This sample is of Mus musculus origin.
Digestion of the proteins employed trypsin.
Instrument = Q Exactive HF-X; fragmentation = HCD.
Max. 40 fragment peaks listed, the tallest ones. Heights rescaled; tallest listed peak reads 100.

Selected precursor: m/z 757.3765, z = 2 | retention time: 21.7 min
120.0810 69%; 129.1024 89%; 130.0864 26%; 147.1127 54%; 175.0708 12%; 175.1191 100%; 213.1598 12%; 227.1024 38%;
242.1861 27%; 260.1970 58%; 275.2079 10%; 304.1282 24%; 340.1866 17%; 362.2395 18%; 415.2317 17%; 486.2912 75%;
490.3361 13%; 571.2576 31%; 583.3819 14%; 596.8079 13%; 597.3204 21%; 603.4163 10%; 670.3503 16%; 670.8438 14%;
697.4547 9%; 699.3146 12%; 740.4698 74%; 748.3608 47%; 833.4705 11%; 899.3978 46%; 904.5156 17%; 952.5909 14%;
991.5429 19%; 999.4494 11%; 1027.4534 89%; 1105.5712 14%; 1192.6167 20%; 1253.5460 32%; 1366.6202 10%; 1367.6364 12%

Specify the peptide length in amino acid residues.
It contains 14 residues.

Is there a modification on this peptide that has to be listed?
No, nothing to report.

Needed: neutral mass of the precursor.
Using (m/z − 1.00728) × 2, the mass is 1512.738 Da.

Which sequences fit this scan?
#1 SSFSNSADDIKSKK (confidence 0.99)

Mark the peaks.
y1-H2O 129.1024 | imm F 120.0810 | y1 147.1127 | prec-H2O(2+) 748.3608 | y1-NH3 130.0864 | b3-H2O 304.1282 | y11 1192.6167 | y9 991.5429 | y3 362.2395 | y8 904.5156 | y12(2+) 670.3503 | y10 1105.5712 | y11(2+) 596.8079 | y4 490.3361 | b13 1367.6364 | b2 175.0708 | y7 833.4705 | y5 603.4163 | y2 275.2079

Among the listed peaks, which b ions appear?
b2 and b13.

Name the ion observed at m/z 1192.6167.
For m/z 1192.6167, the assignment is y11: the last 11 residues (SNSADDIKSKK), charge 1+.